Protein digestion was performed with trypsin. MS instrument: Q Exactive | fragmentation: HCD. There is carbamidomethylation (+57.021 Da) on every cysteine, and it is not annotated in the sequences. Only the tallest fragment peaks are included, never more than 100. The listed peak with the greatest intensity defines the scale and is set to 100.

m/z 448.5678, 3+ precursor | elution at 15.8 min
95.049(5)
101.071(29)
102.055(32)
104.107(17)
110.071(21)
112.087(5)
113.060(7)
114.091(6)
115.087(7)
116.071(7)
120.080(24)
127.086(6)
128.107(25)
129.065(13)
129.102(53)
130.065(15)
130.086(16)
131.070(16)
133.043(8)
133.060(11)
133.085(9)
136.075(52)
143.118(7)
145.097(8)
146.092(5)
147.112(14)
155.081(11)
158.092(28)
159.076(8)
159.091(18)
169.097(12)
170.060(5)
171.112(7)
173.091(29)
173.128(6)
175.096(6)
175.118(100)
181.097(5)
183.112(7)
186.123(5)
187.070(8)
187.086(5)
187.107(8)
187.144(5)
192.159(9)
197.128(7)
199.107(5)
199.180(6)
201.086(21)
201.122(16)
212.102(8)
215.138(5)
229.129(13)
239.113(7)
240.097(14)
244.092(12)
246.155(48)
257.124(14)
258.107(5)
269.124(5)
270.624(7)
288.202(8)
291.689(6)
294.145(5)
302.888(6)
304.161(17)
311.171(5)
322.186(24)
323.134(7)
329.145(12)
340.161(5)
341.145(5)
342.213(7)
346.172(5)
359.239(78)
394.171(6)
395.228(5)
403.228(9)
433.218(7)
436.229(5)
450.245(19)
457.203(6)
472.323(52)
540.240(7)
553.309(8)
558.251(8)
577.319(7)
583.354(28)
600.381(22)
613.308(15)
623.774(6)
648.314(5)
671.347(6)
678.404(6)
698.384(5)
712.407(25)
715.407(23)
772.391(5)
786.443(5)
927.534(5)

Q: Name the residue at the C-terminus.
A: Arginine [R].

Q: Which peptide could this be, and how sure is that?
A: AEQQTADQLLAR
Confidence: near certain

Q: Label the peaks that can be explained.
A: Imm-Q at 101.071 | Imm-E at 102.055 | Imm-R-17 at 112.087 | y1-17 at 158.092 | a2 at 173.091 | y1 at 175.118 | b2 at 201.086 | y2-17 at 229.129 | y2 at 246.155 | b3 at 329.145 | y3-17 at 342.213 | y3 at 359.239 | b4 at 457.203 | y4 at 472.323 | b5-18 at 540.240 | b5 at 558.251 | y5-17 at 583.354 | y5 at 600.381 | y6-17 at 698.384 | y6 at 715.407 | y7 at 786.443

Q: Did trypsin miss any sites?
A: No site was missed.

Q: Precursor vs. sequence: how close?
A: Calc. m/z 448.5686, error -1.9 ppm.

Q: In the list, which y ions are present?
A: y1, y2, y3, y4, y5, y6 and y7.

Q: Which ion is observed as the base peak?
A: The ion observed at m/z 175.118 is y1. It represents the last residue (R), charge 1+.